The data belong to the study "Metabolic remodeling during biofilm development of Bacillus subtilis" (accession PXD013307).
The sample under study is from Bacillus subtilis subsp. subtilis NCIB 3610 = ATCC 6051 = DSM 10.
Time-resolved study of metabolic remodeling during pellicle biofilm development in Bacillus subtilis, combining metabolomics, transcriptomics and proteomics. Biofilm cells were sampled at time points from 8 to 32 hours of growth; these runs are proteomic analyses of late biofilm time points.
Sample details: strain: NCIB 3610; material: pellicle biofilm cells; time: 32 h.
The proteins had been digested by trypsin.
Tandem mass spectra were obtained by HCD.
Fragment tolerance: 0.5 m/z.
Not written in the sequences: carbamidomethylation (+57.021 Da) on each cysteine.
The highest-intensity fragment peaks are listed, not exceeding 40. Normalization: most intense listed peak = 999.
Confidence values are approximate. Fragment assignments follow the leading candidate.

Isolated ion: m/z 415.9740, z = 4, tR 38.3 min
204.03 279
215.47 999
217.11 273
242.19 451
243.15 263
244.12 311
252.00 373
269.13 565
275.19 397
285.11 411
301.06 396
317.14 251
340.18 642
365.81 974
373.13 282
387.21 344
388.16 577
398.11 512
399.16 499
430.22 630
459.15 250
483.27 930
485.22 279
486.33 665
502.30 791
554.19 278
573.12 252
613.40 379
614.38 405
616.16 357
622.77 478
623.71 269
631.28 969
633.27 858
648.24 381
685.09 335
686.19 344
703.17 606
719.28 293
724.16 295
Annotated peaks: 275.19 -> y2+, 388.16 -> y3+, 502.30 -> y4+, 631.28 -> y5+, 622.77 -> y10++, 724.16 -> y12++, 459.15 -> b8++, 485.22 -> y4-NH3+, 554.19 -> b5+ or y9++
Possible peptides: {"TLAMHFESLENLKK": "high, 99%"}
PTMs: none
Formula: C74H121N19O22S
Monoisotopic mass: 1659.8654 Da
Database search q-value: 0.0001
Protein match: DNA ligase (ligA, O31498)
Taxon: Bacillus subtilis
Order not shown by the fragments: T1-L2, A3-M4, H5-S8